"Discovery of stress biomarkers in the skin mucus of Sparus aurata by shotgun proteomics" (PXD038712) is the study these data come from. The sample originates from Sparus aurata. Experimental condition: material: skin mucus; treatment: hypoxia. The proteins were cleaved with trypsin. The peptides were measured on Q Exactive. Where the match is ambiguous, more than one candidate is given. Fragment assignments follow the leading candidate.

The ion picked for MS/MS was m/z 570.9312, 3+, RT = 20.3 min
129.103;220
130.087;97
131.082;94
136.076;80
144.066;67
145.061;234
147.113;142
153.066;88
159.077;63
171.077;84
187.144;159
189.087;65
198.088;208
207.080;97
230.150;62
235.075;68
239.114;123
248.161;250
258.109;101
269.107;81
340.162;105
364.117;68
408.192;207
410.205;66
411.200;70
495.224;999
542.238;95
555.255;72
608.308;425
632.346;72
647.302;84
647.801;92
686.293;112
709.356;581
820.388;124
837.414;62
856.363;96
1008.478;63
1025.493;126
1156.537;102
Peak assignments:
147.113,y1 +K
248.161,y2 +T
408.192,y3 +C(+57.02)
495.224,y4 +S
608.308,y5 +I
709.356,y6 +T
837.414,y7 +Q
1025.493,y9 +ST
1156.537,y10 +M
647.302,y11^2+ +H
145.061,b2 +GS
555.255,b6
686.293,b7 +M
129.103,y1-H2O
130.087,y1-NH3
230.150,y2-H2O
820.388,y7-NH3
410.205,y7-H2O^2+
198.088,b3-H2O
856.363,b9-H2O
131.082,internal SA-CO
159.077,internal SA
171.077,internal ST-H2O
189.087,internal ST
239.114,internal TH
269.107,internal HM
340.162,internal TTH
411.200,internal ATTH
647.801,y11^2+ 13C
Sequence: GSATTHMSTQTISC(+57.02)TK, probability 99%
Elemental formula: C67H115N21O27S2 | Mass error: +0.3 ppm | Explained intensity: 84% | Backbone bonds with an ion: 11 of 15 | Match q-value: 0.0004 | Protein's organism: Sparus aurata | Precursor neutral mass: 1709.772 Da | Residues whose order the peaks leave open: G1-S2, A3-T5, S8-T9